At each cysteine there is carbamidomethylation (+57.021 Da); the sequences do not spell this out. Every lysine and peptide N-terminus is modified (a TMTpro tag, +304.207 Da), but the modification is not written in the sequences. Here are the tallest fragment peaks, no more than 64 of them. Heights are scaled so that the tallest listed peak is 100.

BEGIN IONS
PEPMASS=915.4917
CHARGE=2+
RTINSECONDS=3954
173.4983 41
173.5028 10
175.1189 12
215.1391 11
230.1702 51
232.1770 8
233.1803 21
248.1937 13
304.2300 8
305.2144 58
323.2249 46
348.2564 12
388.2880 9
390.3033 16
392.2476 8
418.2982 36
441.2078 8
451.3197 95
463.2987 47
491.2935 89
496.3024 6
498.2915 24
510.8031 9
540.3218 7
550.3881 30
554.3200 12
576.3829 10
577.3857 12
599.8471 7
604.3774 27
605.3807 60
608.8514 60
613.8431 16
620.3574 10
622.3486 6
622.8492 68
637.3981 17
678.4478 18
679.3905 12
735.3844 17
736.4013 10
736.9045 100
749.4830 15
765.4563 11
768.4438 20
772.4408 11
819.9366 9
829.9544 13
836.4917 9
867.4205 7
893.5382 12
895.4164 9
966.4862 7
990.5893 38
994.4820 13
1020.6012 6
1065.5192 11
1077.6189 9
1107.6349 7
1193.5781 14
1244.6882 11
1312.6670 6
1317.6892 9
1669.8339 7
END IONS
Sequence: ISDDCVAQWK, firm, 99%
Modified residues: only the fixed ones | Formula: C68[13C]14H130N16[15N]4O24S | Theoretical neutral mass: 1828.9639 Da | Precursor mass error: +2.7 ppm | Source protein: Tyrosine--tRNA ligase, cytoplasmic (Yars1, Q4KM49) | Position in protein: 497-506 | Stretches of unproven order: S2-D3
Peak identities: 451.3197 (y1 +K), 637.3981 (y2 +W), 765.4563 (y3 +Q), 836.4917 (y4 +A), 418.2982 (b1 +I), 620.3574 (b3 +SD), 735.3844 (b4 +D), 895.4164 (b5 +C), 994.4820 (b6 +V), 1065.5192 (b7 +A), 1193.5781 (b8 +Q), 390.3033 (a1), 867.4205 (a5), 966.4862 (a6), 305.2144 (tag ion)

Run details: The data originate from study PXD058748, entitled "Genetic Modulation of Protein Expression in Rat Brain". Sample origin: Rattus norvegicus. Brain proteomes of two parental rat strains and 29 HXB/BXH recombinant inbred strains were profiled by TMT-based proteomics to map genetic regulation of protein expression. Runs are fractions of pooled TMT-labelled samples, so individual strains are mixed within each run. Sample conditions: material: whole brain. Cleaved with trypsin. MS/MS on Orbitrap Fusion, fragmentation by HCD.